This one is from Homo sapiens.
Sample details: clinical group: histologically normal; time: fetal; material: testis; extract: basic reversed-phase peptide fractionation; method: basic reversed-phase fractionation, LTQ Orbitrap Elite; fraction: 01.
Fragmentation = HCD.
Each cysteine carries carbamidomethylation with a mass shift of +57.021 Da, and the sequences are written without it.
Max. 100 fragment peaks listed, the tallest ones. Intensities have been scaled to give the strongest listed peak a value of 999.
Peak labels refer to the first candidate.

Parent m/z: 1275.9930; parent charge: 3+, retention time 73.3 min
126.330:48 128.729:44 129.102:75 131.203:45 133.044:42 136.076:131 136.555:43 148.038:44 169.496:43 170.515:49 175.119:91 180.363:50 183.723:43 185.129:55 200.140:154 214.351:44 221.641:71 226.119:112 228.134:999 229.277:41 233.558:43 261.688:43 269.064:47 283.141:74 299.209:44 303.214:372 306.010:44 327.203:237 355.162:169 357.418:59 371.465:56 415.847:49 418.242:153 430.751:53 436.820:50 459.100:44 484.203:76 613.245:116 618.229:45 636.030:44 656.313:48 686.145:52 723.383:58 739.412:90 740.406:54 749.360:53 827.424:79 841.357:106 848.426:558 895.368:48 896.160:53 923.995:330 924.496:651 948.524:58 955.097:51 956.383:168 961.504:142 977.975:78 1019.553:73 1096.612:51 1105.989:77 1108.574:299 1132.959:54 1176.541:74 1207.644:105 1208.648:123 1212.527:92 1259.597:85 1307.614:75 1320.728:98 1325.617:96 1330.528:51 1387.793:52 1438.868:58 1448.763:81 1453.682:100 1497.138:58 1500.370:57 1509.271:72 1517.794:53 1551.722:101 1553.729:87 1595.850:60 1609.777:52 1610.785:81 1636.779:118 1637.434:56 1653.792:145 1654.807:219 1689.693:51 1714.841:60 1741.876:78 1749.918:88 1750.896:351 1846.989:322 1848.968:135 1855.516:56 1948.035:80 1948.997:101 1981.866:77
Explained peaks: 175.119 y1, 200.140 a2, 228.134 b2, 299.209 a3, 303.214 y2, 327.203 b3, 355.162 internal PQE, 418.242 y3, 484.203 internal PQEE, 613.245 internal PQEEE, 848.426 y7, 923.995 y16++, 924.496 y16++ iso1, 961.504 y8, 1108.574 y9, 1207.644 y10, 1208.648 y10 iso1, 1320.728 y11, 1595.850 y13, 1741.876 y30-NH3++, 1749.918 y15, 1846.989 y16, 1948.035 y17
Proposed peptides:
* (carb)-ALVPQEEELDDQKIQVTPPGFQLVFLPFADDKR - highly likely
Formula: C174H269N43O54
Calculated monoisotopic mass: 3824.9625 Da
Backbone bonds with an ion: 14 of 32
Organism: Homo sapiens
Stretches of unproven order: A1-L2, P4-V16, P19-G20, F21-Q22, P27-D30